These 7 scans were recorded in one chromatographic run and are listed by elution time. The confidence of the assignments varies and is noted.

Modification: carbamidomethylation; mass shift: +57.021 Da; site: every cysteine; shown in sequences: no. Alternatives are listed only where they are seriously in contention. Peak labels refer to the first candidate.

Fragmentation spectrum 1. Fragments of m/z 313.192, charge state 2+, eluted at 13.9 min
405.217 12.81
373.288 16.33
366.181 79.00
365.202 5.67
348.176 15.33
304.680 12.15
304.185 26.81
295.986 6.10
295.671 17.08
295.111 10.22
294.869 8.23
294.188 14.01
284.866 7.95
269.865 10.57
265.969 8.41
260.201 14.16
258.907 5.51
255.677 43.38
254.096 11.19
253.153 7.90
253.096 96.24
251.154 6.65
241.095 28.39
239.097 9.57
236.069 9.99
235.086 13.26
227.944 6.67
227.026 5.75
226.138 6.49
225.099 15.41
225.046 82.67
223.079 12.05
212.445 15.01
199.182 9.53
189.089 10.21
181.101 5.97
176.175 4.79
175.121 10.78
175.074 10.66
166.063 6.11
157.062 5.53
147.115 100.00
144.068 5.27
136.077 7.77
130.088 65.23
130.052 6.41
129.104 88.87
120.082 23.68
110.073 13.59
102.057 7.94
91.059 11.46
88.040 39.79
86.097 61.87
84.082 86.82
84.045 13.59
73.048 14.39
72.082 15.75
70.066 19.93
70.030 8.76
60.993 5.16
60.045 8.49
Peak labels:
y1 +K	147.12
y2 +I	260.20
b5	366.18
y1-H2O	129.10
y1-NH3	130.09
precursor-H2O++	304.19
imm(P)	70.07
imm(K-NH3)	84.08
imm(L/I)	86.10
ID: GPGPGIK 0.45

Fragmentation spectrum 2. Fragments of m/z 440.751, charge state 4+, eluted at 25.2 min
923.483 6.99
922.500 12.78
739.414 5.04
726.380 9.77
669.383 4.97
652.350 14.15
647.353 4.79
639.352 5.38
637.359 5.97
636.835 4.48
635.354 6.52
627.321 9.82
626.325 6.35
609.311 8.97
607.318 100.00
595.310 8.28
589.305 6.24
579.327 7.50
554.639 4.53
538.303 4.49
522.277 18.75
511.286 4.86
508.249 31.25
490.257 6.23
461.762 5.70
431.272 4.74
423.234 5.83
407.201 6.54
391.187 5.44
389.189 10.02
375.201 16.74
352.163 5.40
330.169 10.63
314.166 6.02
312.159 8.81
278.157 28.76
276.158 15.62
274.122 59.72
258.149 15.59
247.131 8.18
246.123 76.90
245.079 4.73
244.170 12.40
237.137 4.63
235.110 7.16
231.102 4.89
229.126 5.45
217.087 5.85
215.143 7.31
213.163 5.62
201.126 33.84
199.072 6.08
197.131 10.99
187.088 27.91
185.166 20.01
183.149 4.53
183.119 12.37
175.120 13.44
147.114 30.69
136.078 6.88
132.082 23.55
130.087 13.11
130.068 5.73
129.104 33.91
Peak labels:
y1 +K	147.11
y2 +E	276.16
y3 +D	391.19
y4 +V	490.26
y5 +H	627.32
y5++	314.17
y6 +V	726.38
y8 +PV	922.50
y8++	461.76
y9++ +V	511.29
b2 +VL	213.16
b7	739.41
y1-H2O	129.10
y1-NH3	130.09
y2-H2O	258.15
y2-NH3++	130.07
y3-H2O++	187.09
y5-H2O	609.31
a2	185.17
int(HVD)	352.16
ID: VLDGPEKVPVVHVDEK 0.99
Elemental formula: C79H130N20O25
Protein's organism: Homo sapiens

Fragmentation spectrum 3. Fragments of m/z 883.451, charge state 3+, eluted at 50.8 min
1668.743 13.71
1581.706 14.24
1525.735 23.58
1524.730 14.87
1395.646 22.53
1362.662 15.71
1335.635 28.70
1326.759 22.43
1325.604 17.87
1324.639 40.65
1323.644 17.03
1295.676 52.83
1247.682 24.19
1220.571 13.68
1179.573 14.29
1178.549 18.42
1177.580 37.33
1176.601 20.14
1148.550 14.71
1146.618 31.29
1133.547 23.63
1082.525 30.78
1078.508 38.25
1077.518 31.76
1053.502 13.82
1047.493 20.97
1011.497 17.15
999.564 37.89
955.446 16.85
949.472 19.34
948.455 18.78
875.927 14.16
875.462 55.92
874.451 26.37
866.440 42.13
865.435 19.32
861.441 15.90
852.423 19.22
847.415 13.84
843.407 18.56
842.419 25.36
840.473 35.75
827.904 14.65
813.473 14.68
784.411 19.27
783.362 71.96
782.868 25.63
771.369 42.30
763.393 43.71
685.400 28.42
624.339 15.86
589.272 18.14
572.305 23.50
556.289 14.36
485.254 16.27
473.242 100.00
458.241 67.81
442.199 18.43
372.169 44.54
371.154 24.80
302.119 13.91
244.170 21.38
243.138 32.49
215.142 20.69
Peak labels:
y4	458.24
y7 +PTD	771.37
y11	1179.57
y20++	1011.50
y22++ +AA	1082.53
b3 +FSH	372.17
b4 +L	485.25
b5 +A	556.29
b8 +ADT	843.41
b17++	847.42
ID: FSHLAADTIINGGATSHLAPTDPADR 0.90
Elemental formula: C114H178N34O39
Protein's organism: Homo sapiens

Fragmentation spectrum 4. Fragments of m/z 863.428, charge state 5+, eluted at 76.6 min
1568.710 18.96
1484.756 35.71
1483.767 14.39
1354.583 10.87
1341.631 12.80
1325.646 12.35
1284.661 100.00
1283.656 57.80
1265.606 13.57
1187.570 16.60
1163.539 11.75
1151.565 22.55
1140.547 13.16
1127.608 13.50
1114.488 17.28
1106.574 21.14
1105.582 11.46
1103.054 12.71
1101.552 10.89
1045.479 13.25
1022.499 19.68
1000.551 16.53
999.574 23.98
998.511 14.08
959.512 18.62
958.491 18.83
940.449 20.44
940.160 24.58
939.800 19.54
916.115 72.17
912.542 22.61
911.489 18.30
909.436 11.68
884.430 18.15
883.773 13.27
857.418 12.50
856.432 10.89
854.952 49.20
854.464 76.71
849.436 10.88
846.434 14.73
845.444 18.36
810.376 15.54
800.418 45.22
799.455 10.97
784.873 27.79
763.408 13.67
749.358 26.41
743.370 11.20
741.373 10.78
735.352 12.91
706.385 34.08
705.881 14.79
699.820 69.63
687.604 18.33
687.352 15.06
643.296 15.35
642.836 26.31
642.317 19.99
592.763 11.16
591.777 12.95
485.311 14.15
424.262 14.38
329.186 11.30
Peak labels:
y11	1265.61
y14++ +GCH	810.38
b8	909.44
b9 +L	1022.50
b10++ +C	591.78
b12++ +TD	699.82
b13++ +V	749.36
b14 +A	1568.71
b14++	784.87
ID: LTADAHHYLCTDVAPPLIVHNIQNGCHGPICTEYAINK 0.60

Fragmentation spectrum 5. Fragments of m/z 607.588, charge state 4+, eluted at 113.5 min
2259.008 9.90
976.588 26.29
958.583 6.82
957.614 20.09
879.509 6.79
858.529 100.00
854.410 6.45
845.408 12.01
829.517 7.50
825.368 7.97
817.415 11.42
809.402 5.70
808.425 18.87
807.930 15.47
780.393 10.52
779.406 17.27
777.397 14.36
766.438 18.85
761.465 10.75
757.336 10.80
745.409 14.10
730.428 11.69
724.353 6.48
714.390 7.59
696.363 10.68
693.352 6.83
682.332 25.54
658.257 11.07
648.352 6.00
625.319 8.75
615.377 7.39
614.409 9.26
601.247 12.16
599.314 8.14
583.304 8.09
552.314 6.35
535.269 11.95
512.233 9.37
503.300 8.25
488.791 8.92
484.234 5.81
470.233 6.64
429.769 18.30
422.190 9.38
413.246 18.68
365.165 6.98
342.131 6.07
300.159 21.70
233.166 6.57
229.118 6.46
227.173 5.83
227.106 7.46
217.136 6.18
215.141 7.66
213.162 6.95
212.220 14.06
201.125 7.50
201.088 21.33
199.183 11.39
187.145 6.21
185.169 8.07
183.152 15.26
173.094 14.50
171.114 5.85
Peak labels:
y5	614.41
y6 +F	761.47
y7 +P	858.53
y7++	429.77
y8 +V	957.61
y13++	779.41
y14++ +G	807.93
b2 +AE	201.09
b3 +V	300.16
b4 +L	413.25
a2	173.09
int(PED)	342.13
y14++ isotope	808.43
ID: AEVLISTVGPEDCVVPFLTRPK 0.90
Elemental formula: C109H179N27O33S
Protein's organism: Homo sapiens

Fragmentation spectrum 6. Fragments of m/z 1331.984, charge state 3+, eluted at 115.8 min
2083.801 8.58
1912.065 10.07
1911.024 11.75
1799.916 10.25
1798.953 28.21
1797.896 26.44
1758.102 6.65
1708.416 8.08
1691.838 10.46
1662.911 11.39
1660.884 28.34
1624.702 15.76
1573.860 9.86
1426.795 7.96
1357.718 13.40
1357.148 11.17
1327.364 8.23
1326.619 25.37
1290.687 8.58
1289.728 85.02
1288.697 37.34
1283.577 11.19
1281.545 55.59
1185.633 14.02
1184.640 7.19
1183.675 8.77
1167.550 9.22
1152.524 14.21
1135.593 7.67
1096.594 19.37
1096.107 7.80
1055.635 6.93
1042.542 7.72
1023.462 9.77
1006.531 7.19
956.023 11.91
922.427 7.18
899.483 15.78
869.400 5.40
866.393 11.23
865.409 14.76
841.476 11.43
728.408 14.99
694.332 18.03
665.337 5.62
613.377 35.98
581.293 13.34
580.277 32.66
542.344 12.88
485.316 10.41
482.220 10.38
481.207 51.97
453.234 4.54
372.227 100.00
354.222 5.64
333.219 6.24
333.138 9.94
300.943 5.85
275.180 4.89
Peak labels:
y3 +PQK	372.23
y4 +L	485.32
y5 +G	542.34
y6 +A	613.38
y7 +D	728.41
y8 +L	841.48
y10 +TL	1055.64
y11 +Q	1183.68
y14 +ENF	1573.86
y15 +S	1660.88
y16 +H	1797.90
y16++	899.48
y17 +I	1911.02
y17++	956.02
y22++	1185.63
b4	481.21
b5 +V	580.28
b6 +N	694.33
b9 +GNG	922.43
b10 +T	1023.46
b11 +E	1152.52
b12 +E	1281.55
b15 +PMD	1624.70
b22++	1167.55
y13-H2O	1426.80
ID: (ac)-ATEHVNGNGTEEPMDTTSAVIHSENFQTLLDAGLPQK 0.90
Elemental formula: C169H265N47O63S
Protein's organism: Homo sapiens

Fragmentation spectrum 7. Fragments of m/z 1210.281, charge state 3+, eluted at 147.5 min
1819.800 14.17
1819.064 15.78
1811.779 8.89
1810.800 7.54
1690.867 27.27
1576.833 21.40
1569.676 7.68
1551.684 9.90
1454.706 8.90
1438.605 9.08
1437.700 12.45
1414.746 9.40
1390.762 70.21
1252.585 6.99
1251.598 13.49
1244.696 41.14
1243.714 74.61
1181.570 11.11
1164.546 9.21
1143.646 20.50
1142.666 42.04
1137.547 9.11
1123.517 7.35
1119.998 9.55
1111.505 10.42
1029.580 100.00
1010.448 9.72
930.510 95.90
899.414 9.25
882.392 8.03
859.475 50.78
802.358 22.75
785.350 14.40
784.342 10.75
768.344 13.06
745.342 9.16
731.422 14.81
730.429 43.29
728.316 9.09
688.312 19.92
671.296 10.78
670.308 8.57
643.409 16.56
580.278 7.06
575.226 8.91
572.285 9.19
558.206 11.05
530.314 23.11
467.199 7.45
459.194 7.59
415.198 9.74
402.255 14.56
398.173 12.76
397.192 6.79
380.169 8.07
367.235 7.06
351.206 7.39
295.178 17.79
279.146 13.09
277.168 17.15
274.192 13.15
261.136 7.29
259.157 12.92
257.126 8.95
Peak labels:
y2 +VR	274.19
y3 +Q	402.26
y4 +Q	530.31
y6 +SL	730.43
y7 +E	859.48
y8 +A	930.51
y9 +V	1029.58
y10 +I	1142.67
y11 +T	1243.71
y12 +F	1390.76
y13 +W	1576.83
y14 +N	1690.87
b2 +QQ	257.13
b4 +SA	415.20
b5 +C	575.23
b6 +I	688.31
b7 +G	745.34
b8 +G	802.36
b9 +P	899.41
b12 +PNA	1181.57
b15 +CLD	1569.68
b17 +QL	1810.80
b4-H2O	397.19
b4-NH3	398.17
b5-NH3	558.21
b6-H2O	670.31
b6-NH3	671.30
b7-NH3	728.32
b8-H2O	784.34
b9-NH3	882.39
b15-H2O	1551.68
ID: QQSACIGGPPNACLDQLQNWFTIVAESLQQVR 0.99
Elemental formula: C156H246N46O50S2
Protein's organism: Homo sapiens

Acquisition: Organism(s): Homo sapiens. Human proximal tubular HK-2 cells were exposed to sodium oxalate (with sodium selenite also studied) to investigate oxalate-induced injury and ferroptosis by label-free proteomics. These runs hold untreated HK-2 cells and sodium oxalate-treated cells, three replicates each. Sample conditions: strain: HK-2; material: cells. The protein sample was treated with trypsin for digestion. Run on Q Exactive, fragmented with HCD.